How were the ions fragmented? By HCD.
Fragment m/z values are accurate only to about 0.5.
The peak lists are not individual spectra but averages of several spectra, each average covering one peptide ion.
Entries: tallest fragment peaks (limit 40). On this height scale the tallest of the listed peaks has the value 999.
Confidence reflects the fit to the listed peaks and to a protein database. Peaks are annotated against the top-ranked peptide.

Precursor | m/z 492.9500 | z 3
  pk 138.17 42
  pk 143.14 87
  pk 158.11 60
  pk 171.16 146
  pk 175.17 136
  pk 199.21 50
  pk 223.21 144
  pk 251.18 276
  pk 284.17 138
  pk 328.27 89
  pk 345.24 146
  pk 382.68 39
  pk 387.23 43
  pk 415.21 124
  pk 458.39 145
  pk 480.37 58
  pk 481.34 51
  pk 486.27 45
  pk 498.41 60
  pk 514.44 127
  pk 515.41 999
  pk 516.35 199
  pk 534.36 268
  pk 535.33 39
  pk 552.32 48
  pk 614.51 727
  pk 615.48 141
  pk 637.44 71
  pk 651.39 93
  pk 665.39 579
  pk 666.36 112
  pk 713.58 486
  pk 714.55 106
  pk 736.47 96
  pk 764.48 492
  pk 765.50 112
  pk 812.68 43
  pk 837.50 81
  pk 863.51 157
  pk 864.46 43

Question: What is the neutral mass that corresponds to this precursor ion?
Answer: Result 1475.828 Da; calc: (m/z − 1.00728) × 3.

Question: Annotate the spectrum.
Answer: 175.17: y1 +R | 345.24: y3 +GI | 458.39: y4 +I | 515.41: y5 +G | 614.51: y6 +V | 713.58: y7 +V | 812.68: y8 +V | 251.18: b2 +HL | 534.36: b5 +PAD | 665.39: b6 +M | 764.48: b7 +V | 382.68: b7++ | 863.51: b8 +V | 158.11: y1-NH3 | 328.27: y3-NH3 | 498.41: y5-NH3 | 223.21: a2 | 637.44: a6 | 535.33: b5 M+1 | 615.48: y6 M+1 | 666.36: b6 M+1 | 714.55: y7 M+1 | 765.50: b7 M+1 | 864.46: b8 M+1

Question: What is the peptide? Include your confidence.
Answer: HLPADMVVVGIGIR [confident, 99%]

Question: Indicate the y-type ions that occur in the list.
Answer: y1, y3, y4, y5, y6, y7 and y8.